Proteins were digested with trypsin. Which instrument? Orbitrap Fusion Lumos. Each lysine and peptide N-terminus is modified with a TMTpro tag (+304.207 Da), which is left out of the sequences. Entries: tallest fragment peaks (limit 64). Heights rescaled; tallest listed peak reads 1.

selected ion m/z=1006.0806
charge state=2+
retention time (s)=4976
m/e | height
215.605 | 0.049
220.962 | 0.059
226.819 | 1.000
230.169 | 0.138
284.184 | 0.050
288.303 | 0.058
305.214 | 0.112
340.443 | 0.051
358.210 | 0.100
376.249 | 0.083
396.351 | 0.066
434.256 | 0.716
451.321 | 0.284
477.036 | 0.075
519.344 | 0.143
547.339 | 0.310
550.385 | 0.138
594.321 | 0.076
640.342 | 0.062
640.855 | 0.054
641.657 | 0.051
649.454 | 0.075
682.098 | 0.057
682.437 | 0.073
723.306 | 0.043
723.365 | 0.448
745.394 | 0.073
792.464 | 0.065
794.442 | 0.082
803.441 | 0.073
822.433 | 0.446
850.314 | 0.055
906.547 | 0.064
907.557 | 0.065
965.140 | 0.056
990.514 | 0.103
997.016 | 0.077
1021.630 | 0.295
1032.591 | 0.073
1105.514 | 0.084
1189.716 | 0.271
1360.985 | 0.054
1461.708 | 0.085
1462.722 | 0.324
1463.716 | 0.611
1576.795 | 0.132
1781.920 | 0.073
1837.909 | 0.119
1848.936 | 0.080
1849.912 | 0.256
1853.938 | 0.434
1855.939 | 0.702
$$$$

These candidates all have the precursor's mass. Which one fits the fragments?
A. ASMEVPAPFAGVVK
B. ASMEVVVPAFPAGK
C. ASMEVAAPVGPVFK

A, peptide ASMEVPAPFAGVVK. Per candidate, the matched b and y ions number 10 for A, 6 for B and 6 for C.

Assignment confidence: 0.99
Ions assigned: [(451.321, "y1 +K"), (550.385, "y2 +V"), (649.454, "y3 +V"), (1021.630, "y7"), (1189.716, "y9 +PA"), (376.249, "b1 +A"), (594.321, "b3 +SM"), (723.365, "b4 +E"), (822.433, "b5 +V"), (990.514, "b7 +PA"), (907.557, "y6-NH3"), (305.214, "intact tag")]